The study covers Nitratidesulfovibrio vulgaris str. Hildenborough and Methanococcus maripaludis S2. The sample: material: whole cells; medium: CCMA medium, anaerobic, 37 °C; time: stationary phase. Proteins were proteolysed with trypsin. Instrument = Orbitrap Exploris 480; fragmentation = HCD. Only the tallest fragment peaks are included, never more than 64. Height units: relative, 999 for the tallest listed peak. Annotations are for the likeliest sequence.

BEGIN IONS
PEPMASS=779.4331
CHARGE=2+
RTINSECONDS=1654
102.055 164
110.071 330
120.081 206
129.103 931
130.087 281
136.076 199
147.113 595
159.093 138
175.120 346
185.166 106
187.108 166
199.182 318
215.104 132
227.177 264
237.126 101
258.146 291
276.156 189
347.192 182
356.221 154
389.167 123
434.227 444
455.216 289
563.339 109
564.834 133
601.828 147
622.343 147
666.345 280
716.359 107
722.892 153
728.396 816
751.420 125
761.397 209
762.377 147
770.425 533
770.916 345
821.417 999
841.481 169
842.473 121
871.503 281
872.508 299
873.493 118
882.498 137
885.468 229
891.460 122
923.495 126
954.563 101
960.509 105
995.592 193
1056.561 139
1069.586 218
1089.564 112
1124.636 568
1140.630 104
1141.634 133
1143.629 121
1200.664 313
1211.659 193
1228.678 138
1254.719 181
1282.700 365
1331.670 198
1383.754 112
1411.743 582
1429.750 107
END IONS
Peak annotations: 102.055 -> immonium E, 129.103 -> y1-H2O, 130.087 -> y1-NH3, 147.113 -> y1, 199.182 -> a2, 227.177 -> b2, 258.146 -> y2-H2O, 276.156 -> y2, 347.192 -> y3, 356.221 -> b3, 434.227 -> y4, 601.828 -> y10++, 666.345 -> y11++, 722.892 -> y12++, 770.425 -> precursor-H2O++, 770.916 -> precursor-NH3++, 882.498 -> b7, 960.509 -> y8, 995.592 -> b8, 1089.564 -> y9, 1124.636 -> b9, 1211.659 -> b10, 1282.700 -> b11, 1331.670 -> y11, 1383.754 -> a12, 1411.743 -> b12
Match: LLELERQLESAEK
How sure: 99%
Next best: none in contention
Formula: C67H116N18O24 | Share of listed intensity explained: 50% | Bonds covered: 11 of 12 | Observed mass: 1556.852 Da